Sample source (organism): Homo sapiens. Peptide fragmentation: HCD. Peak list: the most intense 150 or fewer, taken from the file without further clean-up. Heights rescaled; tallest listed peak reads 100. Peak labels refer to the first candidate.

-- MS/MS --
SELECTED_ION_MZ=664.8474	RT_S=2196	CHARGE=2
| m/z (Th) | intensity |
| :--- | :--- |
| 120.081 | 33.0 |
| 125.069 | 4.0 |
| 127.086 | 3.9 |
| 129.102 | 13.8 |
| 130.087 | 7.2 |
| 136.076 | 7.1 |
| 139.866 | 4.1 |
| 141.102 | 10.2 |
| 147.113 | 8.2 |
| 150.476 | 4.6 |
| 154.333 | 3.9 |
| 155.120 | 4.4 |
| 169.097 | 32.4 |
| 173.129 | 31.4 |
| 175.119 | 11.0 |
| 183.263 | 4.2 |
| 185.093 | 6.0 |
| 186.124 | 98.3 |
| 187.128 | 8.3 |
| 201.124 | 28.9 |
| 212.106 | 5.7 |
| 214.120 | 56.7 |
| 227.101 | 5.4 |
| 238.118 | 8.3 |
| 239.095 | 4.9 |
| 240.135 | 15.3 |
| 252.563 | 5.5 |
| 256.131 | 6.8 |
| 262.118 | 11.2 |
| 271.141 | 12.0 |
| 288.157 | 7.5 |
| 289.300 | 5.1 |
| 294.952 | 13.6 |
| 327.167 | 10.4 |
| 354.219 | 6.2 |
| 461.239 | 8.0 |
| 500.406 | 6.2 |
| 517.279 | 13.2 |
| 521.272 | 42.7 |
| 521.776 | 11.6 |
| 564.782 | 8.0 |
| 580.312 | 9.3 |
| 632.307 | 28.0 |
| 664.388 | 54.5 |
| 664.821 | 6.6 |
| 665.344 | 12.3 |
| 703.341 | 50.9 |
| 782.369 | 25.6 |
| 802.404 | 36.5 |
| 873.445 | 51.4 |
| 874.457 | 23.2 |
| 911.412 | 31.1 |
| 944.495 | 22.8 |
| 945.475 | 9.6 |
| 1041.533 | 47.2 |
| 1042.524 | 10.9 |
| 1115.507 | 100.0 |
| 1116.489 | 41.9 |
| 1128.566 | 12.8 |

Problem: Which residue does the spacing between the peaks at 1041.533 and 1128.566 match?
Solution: It works out to 87.033, which fits serine (S) (residue mass 87.032).

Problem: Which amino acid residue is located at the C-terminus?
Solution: Arginine [R].

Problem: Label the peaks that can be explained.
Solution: [(175.119, "y_1 +R"), (517.279, "y_4 +NVE"), (632.307, "y_5 +D"), (703.341, "y_6 +A"), (802.404, "y_7 +V"), (873.445, "y_8 +A"), (944.495, "y_9 +A"), (1041.533, "y_10 +P"), (521.272, "y_10++"), (1128.566, "y_11 +S"), (564.782, "y_11++"), (201.124, "b_2 +SL"), (288.157, "b_3 +S"), (173.129, "a_2"), (238.118, "internal-SPA-H2O"), (240.135, "internal-PAA"), (256.131, "internal-SPA"), (327.167, "internal-SPAA"), (521.776, "y_10++ isotope")]

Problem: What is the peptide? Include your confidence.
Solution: SLSPAAVADNVER (0.99)

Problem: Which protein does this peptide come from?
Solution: Bifunctional arginine demethylase and lysyl-hydroxylase JMJD6 (JMJD6, Q6NYC1), residues 36 to 48.

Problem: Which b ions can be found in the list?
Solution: b2 and b3.

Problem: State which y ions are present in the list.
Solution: y1, y4, y5, y6, y7, y8, y9, y10 and y11.